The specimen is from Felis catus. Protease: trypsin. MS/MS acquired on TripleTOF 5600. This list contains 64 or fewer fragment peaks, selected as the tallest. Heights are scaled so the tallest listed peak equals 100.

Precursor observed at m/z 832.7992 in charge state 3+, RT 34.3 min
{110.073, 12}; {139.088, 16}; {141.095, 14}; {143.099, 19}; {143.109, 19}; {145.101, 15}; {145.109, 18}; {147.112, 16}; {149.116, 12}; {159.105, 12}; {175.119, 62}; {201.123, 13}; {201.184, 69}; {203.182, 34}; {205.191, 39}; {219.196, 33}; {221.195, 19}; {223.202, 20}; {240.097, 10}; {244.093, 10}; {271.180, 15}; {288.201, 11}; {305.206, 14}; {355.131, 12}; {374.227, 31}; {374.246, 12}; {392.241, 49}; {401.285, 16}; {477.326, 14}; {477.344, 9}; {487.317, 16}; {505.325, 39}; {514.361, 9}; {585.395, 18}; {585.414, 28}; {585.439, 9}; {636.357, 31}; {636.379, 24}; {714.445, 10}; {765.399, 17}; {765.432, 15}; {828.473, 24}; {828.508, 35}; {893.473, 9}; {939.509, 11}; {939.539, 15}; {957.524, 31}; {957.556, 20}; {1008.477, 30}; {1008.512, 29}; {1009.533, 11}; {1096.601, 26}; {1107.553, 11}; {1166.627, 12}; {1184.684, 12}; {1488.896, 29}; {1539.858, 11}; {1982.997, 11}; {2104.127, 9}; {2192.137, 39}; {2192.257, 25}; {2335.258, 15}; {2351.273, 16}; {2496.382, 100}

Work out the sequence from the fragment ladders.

Precursor m/z = 832.7992, charge = 3+, neutral mass = 2495.376 Da.

y ions, from the C-terminus, starting at water plus a proton (19.018):
y1 175.119: +156.101 = R
y2 288.201: +113.082 = L/I
y3 401.285: +113.084 = L/I
y4 514.361: +113.076 = L/I
y5 585.414: +71.053 = A
y6 714.445: +129.031 = E
y7 828.508: +114.063 = N
Remaining mass between the last y ion and MH+: 1667.88 = a stretch of undetermined residues

b series (read from the N-terminus; start 1.007, a proton):
b1 392.241: +391.234 = S with the terminal +304.21
b2 505.325: +113.084 = L/I
b3 636.379: +131.054 = M
b5 893.473: +257.094 = a gap that fits C(+57.02) + P, or E + Q (order open)
b6 1008.512: +115.039 = D

b 1008.512 plus y 828.508 differs from the neutral mass plus two protons by 660.37 = a stretch of undetermined residues

So far the sequence reads [+304.2054]-SLM(257.094 Da)D(660.37 Da)NEALLLR, with masses in place of the unread parts. L is written for L/I.

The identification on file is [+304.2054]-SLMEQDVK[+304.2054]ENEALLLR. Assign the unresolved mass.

Gap 257.094 -> EQ (257.101)
Gap 660.37 -> VK[+304.2054]E (660.411)
Calculated mass 2495.388 Da; observed 2495.376 Da.

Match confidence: 0.99
Fragment matches: y1+ = 175.119; y2+ = 288.201; y3+ = 401.285; y4+ = 514.361; y5+ = 585.414; y6+ = 714.445; y7+ = 828.508; y8+ = 957.524; y10+ = 1488.896; b1+ = 392.241; b2+ = 505.325; b3+ = 636.379; b4+ = 765.399; b5+ = 893.473; b6+ = 1008.512; b7+ = 1107.553; b8+ = 1539.858; b12+ = 1982.997; y2-NH3+ = 271.180; y8-H2O+ = 939.539; b2-H2O+ = 487.317; b14-NH3+ = 2192.137; b14-NH3++ = 1096.601; a2+ = 477.326; precursor+ = 2496.382